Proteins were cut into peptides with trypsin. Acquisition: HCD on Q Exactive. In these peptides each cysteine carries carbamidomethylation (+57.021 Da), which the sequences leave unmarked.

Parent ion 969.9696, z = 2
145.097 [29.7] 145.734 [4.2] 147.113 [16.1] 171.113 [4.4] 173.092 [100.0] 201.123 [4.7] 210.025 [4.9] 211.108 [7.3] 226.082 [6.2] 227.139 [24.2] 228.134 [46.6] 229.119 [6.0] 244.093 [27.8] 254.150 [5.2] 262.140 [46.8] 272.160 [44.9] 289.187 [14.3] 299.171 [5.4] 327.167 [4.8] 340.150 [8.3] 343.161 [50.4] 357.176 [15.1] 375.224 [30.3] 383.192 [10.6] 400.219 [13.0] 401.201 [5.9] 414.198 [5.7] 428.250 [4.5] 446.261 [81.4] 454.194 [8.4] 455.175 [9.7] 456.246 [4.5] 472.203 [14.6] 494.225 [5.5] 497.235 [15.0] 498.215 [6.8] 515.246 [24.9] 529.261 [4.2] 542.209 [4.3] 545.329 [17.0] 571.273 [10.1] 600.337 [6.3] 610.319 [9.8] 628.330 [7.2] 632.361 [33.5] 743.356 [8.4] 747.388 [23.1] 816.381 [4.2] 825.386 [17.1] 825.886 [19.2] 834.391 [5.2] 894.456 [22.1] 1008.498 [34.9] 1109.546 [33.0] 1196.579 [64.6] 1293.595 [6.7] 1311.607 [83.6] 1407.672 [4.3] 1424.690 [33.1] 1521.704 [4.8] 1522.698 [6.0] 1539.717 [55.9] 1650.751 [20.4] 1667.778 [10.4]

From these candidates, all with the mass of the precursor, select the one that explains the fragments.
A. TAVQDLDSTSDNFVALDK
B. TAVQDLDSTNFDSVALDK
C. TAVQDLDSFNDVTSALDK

B, TAVQDLDSTNFDSVALDK. Per candidate, the matched b and y ions number 19 for A, 22 for B and 17 for C.

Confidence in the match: near certain
Fragment matches: 173.09 -> b(2), 1311.61 -> y(12), 446.26 -> y(4), 1196.58 -> y(11), 1539.72 -> y(14), 343.16 -> int VQD, 262.14 -> y(2), 228.13 -> int VQ, 272.16 -> b(3), 1008.50 -> y(9), 632.36 -> y(6), 1424.69 -> y(13), 1109.55 -> y(10), 375.22 -> y(3), 145.10 -> a(2), 244.09 -> int QD, 515.25 -> b(5), 747.39 -> y(7), 894.46 -> y(8), 1650.75 -> y(15)-NH3, 825.89 -> y(15)-H2O^2 M+1, 825.39 -> y(15)-H2O^2, 545.33 -> y(5), 147.11 -> y(1), 357.18 -> int QDL, 497.24 -> b(5)-H2O, 472.20 -> int QDLD, 400.22 -> b(4), 383.19 -> b(4)-NH3, 1667.78 -> y(15), 610.32 -> b(6)-H2O, 743.36 -> b(7), 628.33 -> b(6), 498.22 -> b(5)-NH3, 1293.60 -> y(12)-H2O, 600.34 -> a(6), 229.12 -> int DL, 1522.70 -> y(14)-NH3, 414.20 -> int AVQD, 299.17 -> int AVQ, 254.15 -> b(3)-H2O, 834.39 -> y(15)^2, 1521.70 -> y(14)-H2O, 201.12 -> int DL-CO, 428.25 -> y(4)-H2O, 456.25 -> int VQDL, 171.11 -> int AV, 1407.67 -> y(13)-NH3